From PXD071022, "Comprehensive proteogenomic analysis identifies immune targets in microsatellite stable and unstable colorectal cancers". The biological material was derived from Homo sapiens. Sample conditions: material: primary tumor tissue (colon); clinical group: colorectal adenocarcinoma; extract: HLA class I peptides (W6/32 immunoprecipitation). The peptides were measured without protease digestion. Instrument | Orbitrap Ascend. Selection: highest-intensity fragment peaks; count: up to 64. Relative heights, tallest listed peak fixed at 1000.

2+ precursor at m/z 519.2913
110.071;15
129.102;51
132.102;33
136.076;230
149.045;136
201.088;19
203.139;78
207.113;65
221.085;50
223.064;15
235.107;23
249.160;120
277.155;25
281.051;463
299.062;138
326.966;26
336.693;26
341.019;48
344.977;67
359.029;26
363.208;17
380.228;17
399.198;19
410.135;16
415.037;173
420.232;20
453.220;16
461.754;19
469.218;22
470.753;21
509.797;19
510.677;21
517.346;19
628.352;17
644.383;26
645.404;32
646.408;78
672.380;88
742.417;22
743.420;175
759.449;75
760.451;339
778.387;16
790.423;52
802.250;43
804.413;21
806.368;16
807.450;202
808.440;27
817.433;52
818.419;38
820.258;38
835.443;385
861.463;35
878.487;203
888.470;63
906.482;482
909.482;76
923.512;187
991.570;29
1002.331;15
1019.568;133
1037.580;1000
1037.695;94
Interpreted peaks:
132.102 y1+
203.139 y2+
808.440 y7+
909.482 y8+
672.380 b6+
336.693 b6++
835.443 b7+
906.482 b8+
790.423 y7-H2O+
817.433 b7-H2O+
818.419 b7-NH3+
888.470 b8-H2O+
644.383 a6+
807.450 a7+
878.487 a8+
1037.580 prec+
136.076 Imm-Y
Candidate sequences:
  KTRQSAYAL (99%)
Modified residues: none | Formula: C45H76N14O14 | Calculated mass: 1036.5665 Da | Explained intensity: 50% | Bonds covered: 5 of 8 | Source protein: Interferon-induced helicase C domain-containing protein 1 (IFIH1, Q9BYX4) | Protein's organism: Homo sapiens | Stretches of unproven order: R3-A6